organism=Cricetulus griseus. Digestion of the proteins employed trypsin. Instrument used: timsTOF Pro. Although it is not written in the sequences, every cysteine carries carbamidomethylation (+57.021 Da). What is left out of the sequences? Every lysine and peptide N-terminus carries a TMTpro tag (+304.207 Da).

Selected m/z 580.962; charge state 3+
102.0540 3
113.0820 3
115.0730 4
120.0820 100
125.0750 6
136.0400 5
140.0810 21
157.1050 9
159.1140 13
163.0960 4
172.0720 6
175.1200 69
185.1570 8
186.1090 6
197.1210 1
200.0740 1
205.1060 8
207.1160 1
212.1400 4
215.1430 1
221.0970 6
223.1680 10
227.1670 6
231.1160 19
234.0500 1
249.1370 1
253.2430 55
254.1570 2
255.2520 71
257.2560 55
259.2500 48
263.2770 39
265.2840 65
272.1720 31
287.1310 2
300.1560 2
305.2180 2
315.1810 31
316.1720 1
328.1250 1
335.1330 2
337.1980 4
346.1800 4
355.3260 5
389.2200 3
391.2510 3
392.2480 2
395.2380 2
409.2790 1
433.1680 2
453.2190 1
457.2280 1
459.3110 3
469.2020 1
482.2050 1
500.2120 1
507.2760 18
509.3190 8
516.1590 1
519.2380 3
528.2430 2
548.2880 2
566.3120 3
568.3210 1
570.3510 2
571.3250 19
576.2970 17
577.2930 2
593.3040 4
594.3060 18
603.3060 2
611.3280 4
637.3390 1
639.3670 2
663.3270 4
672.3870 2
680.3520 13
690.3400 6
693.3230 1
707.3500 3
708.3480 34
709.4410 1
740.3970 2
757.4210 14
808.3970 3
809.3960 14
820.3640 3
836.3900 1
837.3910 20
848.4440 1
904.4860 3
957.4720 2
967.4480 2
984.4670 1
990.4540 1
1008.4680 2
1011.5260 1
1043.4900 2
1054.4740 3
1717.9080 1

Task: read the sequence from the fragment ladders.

The precursor at m/z 580.962 with charge 3+ has a neutral mass of 1739.864 Da.

The y-ion series, read from the C-terminus, with a start of 19.018 (water plus a proton):
y1 175.1200: +156.1022 = R
y2 272.1720: +97.0520 = P
y ion 571.3250: +299.1530 = a gap consistent with L/I + W
y ion 757.4210: +186.0960 = a gap consistent with W, or S + V
y ion 904.4860: +147.0650 = F
Step from the final y ion to the whole peptide (MH+): 836.39 = residues left unassigned

For the b series, read from the N-terminus and start from a proton (1.007):
b1 392.2480: +391.2407 = S with the terminal +304.21
b2 507.2760: +115.0280 = D
b3 594.3060: +87.0300 = S
b4 708.3480: +114.0420 = N
b5 837.3910: +129.0430 = E
b6 984.4670: +147.0760 = F

That gives SDSNEF[gap 186.0960][gap 299.1530]PR; these steps do not settle the rest.

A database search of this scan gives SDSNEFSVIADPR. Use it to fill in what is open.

Gap 186.0960 -> SV (186.100)
Gap 299.1530 -> IAD (299.148)
The whole peptide comes to 1739.865 Da, against 1739.864 measured.

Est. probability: 99%
Matched peaks: {"102.0540": "Imm-E", "120.0820": "Imm-F", "175.1200": "y_1", "272.1720": "y_2", "300.1560": "internal-IAD", "392.2480": "b_1", "507.2760": "b_2", "566.3120": "a_3", "571.3250": "y_5", "576.2970": "b_3-H2O", "594.3060": "b_3", "680.3520": "a_4", "690.3400": "b_4-H2O", "708.3480": "b_4", "740.3970": "y_7-NH3", "757.4210": "y_7", "809.3960": "a_5", "820.3640": "b_5-NH3", "837.3910": "b_5", "904.4860": "y_8", "967.4480": "b_6-NH3", "984.4670": "b_6", "1054.4740": "b_7-NH3"}